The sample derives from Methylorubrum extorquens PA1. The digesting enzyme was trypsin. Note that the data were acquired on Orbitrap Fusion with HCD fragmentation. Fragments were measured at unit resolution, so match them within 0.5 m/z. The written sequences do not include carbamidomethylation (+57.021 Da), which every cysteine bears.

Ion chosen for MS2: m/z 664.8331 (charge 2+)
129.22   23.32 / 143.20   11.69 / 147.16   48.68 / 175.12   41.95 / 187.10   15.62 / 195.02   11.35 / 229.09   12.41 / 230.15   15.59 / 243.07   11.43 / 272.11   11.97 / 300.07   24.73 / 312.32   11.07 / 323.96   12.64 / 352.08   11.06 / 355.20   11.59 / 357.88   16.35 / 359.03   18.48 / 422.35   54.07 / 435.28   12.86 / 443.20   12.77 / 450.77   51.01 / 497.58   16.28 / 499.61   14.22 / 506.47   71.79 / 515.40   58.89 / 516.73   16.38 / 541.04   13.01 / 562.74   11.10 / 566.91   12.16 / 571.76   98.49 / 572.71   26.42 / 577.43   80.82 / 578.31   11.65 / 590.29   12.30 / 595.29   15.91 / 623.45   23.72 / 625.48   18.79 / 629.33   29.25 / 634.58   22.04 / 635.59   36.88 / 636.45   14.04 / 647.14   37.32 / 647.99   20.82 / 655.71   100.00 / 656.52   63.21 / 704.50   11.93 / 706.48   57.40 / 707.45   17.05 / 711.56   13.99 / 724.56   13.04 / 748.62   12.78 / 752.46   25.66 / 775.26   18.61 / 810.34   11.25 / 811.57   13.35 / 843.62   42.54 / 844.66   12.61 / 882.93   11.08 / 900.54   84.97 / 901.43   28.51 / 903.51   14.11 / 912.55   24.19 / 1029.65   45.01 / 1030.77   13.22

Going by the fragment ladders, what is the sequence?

Given a precursor m/z of 664.8331 and a charge of 2+, the neutral mass equals 1327.652 Da.

y-ion ladder, read starting at the C-terminus, from H2O plus a proton (19.018):
y1 175.12: +156.10 = R
y3 435.28: +260.16 = perhaps E + M, or F + L/I, or L/I + M(+15.99), or P + Y (order unknown)
y4 506.47: +71.19 = A
y5 577.43: +70.96 = A
y6 706.48: +129.05 = E
y7 843.62: +137.14 = H
y8 900.54: +56.92 = G
y9 1029.65: +129.11 = E
Remainder from the last y ion to MH+: 299.01 = perhaps L/I + W (order unknown)

b ladder, starting at 1.007 for a proton, read from the N-terminus:
b ion 187.10: +186.09 = perhaps W, or A + D, or E + G, or S + V (order unknown)
b ion 623.45: +436.35 = a gap of unknown composition
b ion 752.46: +129.01 = E

From b 187.10, y 1029.65 and the neutral mass: 112.92 = L/I

The steps fix [186.09 Da]LEGHEAA[260.16 Da]R, where a mass stands for residues that they leave open. I and L are not distinguished.

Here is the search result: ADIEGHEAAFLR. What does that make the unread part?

186.09 Da is AD, whose residues add up to 186.064.
260.16 Da is FL, whose residues add up to 260.152.
The whole peptide comes to 1327.652 Da, against 1327.652 measured.

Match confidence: very high
Peak assignments: 175.12 is y1, 435.28 is y3, 506.47 is y4, 577.43 is y5, 706.48 is y6, 843.62 is y7, 422.35 is y7++, 900.54 is y8, 450.77 is y8++, 1029.65 is y9, 515.40 is y9++, 571.76 is y10++, 187.10 is b2, 623.45 is b6, 752.46 is b7, 655.71 is precursor-H2O++, 578.31 is y5 M+1, 707.45 is y6 M+1, 844.66 is y7 M+1, 901.43 is y8 M+1, 1030.77 is y9 M+1